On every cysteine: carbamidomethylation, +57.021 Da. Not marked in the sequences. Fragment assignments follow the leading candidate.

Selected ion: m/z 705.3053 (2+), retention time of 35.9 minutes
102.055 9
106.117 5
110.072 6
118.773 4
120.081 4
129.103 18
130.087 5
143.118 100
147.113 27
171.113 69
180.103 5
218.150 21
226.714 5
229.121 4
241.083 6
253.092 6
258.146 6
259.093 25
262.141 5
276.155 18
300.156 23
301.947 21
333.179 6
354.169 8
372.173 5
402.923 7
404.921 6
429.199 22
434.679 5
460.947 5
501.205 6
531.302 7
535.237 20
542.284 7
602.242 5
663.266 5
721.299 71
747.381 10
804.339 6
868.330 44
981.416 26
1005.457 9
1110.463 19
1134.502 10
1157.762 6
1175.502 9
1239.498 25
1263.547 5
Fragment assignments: y1 = 147.113, y2 = 218.150, y3 = 333.179, y5 = 535.237, y7 = 721.299, y8 = 868.330, y9 = 981.416, y10 = 1110.463, y11 = 1239.498, b2 = 171.113, b3 = 300.156, b4 = 429.199, b5 = 542.284, y1-H2O = 129.103, y1-NH3 = 130.087, y8-CH4SO = 804.339, y11-CH4SO = 1175.502, a2 = 143.118, int(EE-H2O) = 241.083, int(EE) = 259.093, imm. E = 102.055
Putative IDs:
- AVEELM(ox)GESDDAK	0.90
Modifications: oxidation on M6 | Precursor error: -4.8 ppm

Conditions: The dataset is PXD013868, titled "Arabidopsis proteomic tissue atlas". Species sampled: Arabidopsis thaliana. Protein digestion was performed with trypsin. MS instrument: Q Exactive HF | fragmentation: HCD.